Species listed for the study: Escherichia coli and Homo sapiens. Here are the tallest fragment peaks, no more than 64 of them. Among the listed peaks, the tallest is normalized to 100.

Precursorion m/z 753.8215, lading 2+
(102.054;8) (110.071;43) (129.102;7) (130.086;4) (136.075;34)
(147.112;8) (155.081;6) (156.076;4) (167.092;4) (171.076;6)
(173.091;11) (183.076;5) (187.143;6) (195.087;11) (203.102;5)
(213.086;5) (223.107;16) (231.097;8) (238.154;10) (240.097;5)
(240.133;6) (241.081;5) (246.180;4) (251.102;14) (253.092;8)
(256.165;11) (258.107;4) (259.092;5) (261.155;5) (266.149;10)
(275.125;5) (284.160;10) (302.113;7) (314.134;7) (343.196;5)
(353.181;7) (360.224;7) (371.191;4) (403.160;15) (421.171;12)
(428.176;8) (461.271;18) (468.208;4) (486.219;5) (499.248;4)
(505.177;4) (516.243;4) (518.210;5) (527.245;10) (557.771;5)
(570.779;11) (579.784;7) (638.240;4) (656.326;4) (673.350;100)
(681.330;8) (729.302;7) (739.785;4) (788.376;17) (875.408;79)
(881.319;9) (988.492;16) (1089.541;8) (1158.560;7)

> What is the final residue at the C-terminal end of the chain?
The residue is lysine (K).

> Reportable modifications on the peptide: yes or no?
Modified: yes (phosphorylation on S3).

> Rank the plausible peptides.
YSS(+79.97)TISDPDTNVK
Match confidence: highly likely, 95%

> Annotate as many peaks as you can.
* 129.102 = y1-H2O
* 130.086 = y1-NH3
* 136.075 = Imm-Y
* 147.112 = y1
* 213.086 = int(DP)
* 223.107 = a2
* 246.180 = y2
* 251.102 = b2
* 314.134 = int(PDT)
* 343.196 = y3-NH3
* 360.224 = y3
* 421.171 = b4-H3PO4
* 428.176 = int(PDTN)
* 461.271 = y4
* 527.245 = int(PDTNV)
* 579.784 = y11-H3PO4²⁺
* 656.326 = y6-NH3
* 673.350 = y6
* 788.376 = y7
* 875.408 = y8
* 988.492 = y9
* 1089.541 = y10
* 1158.560 = y11-H3PO4

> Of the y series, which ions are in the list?
y1, y2, y3, y4, y6, y7, y8, y9 and y10.

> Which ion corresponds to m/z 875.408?
m/z 875.408: y8, the last 8 residues (SDPDTNVK), charge 1+.

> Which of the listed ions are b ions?
b2.

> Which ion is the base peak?
m/z 673.350, ion y6, the last 6 residues (PDTNVK), charge 1+.